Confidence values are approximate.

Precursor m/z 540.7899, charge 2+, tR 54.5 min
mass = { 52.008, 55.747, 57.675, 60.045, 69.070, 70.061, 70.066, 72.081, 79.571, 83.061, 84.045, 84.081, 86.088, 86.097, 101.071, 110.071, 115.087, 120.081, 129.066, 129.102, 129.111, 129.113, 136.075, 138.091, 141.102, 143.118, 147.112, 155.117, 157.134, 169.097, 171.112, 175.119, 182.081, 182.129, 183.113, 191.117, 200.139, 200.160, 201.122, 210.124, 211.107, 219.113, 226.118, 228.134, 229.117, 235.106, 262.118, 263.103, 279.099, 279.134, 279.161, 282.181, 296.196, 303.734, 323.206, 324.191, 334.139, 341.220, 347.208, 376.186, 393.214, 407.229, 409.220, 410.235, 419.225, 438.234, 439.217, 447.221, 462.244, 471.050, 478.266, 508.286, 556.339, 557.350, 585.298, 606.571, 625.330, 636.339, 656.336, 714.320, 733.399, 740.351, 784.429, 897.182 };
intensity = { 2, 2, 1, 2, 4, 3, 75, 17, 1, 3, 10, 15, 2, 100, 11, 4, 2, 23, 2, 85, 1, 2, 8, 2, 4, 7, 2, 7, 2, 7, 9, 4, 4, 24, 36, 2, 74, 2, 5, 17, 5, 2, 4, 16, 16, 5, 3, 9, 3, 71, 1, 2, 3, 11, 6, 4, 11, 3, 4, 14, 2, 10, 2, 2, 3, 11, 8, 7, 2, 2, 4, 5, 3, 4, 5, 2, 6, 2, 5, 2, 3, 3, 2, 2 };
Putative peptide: QVIDFAKPY
Confidence: confident
Modifications: none
Chemical formula: C52H77N11O14
Calculated mass: 1079.5651 Da
Precursor error: +0.1 ppm
Intensity explained: 67%
Bonds covered: 7 of 8
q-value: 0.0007
Residues whose order the peaks leave open: Q1-V2
Fragment annotation: imm. P (70.07), imm. V (72.08), imm. Q-NH3 (84.05), imm. K-NH3 (84.08), imm. L/I (86.10), a1 (101.07), imm. F (120.08), imm. Y (136.08), y1 (182.08), int FA-CO (191.12), a2 (200.14), int ID-CO (201.12), b2-H2O (210.12), b2-NH3 (211.11), int FA (219.11), b2 (228.13), int ID (229.12), int DF-CO (235.11), int DF (263.10), y2 (279.13), b3-H2O (323.21), b3-NH3 (324.19), int DFA (334.14), b3 (341.22), int FAK (347.21), int IDF (376.19), b7-NH3²⁺ (393.21), y3 (407.23), b4-H2O (438.23), b4-NH3 (439.22), int IDFA (447.22), y4 (478.27), b5-H2O (585.30), y5 (625.33), b6-H2O (656.34), b7-H2O (784.43)

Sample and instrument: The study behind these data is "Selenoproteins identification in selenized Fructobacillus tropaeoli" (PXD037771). Source organism: Fructobacillus tropaeoli. The sample: strain: CRL 2034; material: cell-free extract; medium: MRSf; time: 24 h growth; extract: size-exclusion chromatography selenium peak fraction, trypsin digest. Digestion of the proteins employed trypsin. Spectra from Q Exactive HF, fragmentation method HCD.